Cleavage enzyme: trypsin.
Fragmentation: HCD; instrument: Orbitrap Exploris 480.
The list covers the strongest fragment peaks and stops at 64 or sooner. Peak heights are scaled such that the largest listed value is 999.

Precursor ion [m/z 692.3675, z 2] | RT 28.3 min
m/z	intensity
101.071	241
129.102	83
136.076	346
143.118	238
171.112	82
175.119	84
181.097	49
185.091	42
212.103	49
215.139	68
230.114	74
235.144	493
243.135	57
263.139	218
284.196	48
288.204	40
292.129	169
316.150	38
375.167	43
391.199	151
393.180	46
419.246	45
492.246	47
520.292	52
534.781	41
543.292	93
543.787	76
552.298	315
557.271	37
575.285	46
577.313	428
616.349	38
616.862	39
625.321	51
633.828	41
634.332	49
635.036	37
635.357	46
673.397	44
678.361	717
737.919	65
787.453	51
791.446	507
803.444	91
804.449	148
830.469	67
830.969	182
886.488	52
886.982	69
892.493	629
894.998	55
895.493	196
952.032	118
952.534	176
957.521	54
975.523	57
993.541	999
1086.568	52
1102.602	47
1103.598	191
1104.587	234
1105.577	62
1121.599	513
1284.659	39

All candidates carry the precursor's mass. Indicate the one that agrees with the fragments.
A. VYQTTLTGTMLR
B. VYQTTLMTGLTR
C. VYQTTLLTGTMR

(A)
b and y ion matches: 14 for A, 10 for B and 10 for C.

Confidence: 99%
Peak identities:
y9 993.54
y6 678.36
y8 892.49
y10 1121.60
y7 791.45
a2 235.14
y5 577.31
imm. Y 136.08
y10-18^2+ 552.30
imm. Q 101.07
b2 263.14
y10-18 1103.60
int. YQ 292.13
b3 391.20
y1 175.12
int. QT 230.11
int. TL 215.14
y9-18 975.52
y4 520.29
int. QT-18 212.10
y11-18^2+ iso1 634.33
b4 492.25
int. YQT 393.18
b5-18 575.29
y3 419.25
int. YQT-18 375.17
y11-18^2+ 633.83
y2 288.20
y11 1284.66